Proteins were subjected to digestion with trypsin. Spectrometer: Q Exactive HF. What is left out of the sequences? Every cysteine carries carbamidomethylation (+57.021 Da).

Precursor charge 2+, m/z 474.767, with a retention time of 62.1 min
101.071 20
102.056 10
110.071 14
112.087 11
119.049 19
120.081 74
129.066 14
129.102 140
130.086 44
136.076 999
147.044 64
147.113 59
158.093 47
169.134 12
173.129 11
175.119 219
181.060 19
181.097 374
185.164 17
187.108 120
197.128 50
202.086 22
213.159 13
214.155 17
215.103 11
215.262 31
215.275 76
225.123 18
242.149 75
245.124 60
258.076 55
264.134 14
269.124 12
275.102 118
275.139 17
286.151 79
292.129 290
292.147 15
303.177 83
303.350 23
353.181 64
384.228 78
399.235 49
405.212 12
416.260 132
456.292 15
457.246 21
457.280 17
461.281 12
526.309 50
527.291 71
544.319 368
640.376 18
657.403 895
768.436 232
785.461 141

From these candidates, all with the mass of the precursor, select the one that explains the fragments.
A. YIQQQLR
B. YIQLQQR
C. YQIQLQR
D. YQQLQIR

C, which is YQIQLQR.

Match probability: 0.99
Assignments: y1 at 175.119, y2 at 303.177, y3 at 416.260, y4 at 544.319, y5 at 657.403, y6 at 785.461, b2 at 292.129, b3 at 405.212, y1-NH3 at 158.093, y2-NH3 at 286.151, y3-NH3 at 399.235, y4-H2O at 526.309, y4-NH3 at 527.291, y5-NH3 at 640.376, y6-NH3 at 768.436, b2-NH3 at 275.102, a2 at 264.134, int(QI-CO) at 214.155, int(QI) at 242.149, immonium Q at 101.071, immonium R-NH3 at 112.087, immonium Y at 136.076